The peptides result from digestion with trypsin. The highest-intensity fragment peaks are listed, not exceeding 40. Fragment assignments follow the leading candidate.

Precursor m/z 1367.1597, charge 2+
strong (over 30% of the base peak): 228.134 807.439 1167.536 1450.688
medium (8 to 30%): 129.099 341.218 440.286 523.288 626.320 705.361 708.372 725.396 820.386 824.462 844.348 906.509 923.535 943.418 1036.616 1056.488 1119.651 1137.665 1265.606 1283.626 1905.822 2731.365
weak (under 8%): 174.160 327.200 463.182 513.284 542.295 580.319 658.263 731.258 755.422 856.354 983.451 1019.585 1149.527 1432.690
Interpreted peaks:
m/z 542.30: y4
m/z 705.36: y5 +Y
m/z 820.39: y6 +D
m/z 983.45: y7 +Y
m/z 1167.54: y9 +PS
m/z 1450.69: y12 +PSV
m/z 228.13: b2 +IN
m/z 341.22: b3 +I
m/z 440.29: b4 +V
m/z 1283.63: b11
m/z 1149.53: y9-H2O
m/z 1432.69: y12-H2O
m/z 1265.61: b11-H2O
m/z 327.20: int. NIV
m/z 463.18: int. PSYD
m/z 513.28: int. NIVW
Peptide: INIVWEDDANLPSVPSYDYFTFK
Confidence: confident, 99%
Modified residues: none
Formula: C129H181N27O39
Monoisotopic mass: 2732.3010 Da
Error: +1.4 ppm
Share of listed intensity explained: 57%
Bond coverage: 9 of 22
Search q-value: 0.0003
Precursor neutral mass: 2732.305 Da
Order taken from the database: I1-N2, W5-L11, P12-V14, P15-S16, F20-K23